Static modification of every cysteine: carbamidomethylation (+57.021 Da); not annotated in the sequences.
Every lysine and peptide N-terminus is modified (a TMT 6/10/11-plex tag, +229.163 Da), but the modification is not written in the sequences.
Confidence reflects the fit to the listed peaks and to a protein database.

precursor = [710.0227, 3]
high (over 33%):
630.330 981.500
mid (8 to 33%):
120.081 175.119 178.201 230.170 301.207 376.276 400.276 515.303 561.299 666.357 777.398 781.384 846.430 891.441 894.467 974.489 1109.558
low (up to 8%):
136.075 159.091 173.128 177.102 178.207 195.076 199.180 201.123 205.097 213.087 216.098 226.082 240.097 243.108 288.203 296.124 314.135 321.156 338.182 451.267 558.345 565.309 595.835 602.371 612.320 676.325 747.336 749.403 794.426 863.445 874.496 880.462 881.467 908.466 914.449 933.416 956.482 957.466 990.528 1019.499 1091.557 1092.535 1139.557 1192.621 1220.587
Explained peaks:
mz,ion
175.119,y1
338.182,y2
451.267,y3
565.309,y4
666.357,y5
781.384,y6
894.467,y7
981.500,y8
1109.558,y9
301.207,b1
400.276,b2
515.303,b3
630.330,b4
777.398,b5
891.441,b6
1019.499,b7
321.156,y2-NH3
1091.557,y9-H2O
1092.535,y9-NH3
1220.587,y10-NH3
612.320,b4-H2O
749.403,a5
863.445,a6
173.128,int. SL-CO
201.123,int. SL
216.098,int. QS
243.108,int. NQ
120.081,immonium F
136.075,immonium Y
230.170,intact tag
Suggested sequence: AVDDFNQQSLDTNLYR
P(correct): 99%
Theoretical neutral mass: 2127.0436 Da
Precursor mass error: +1.3 ppm
Intensity explained: 71%
Bonds covered: 15 of 15
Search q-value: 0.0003
Measured neutral mass: 2127.046 Da

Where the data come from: The sample material stems from Mus musculus. Sample details: run type: fraction series; material: liver; genotype: Hlcs floxed; time: 24 h fasted; tmt mix: eGFP-injected control and iCre-injected Hlcs liver knockout; fraction: 18. Peptides were produced with trypsin as the protease. Data were collected with HCD fragmentation on Orbitrap Fusion Lumos.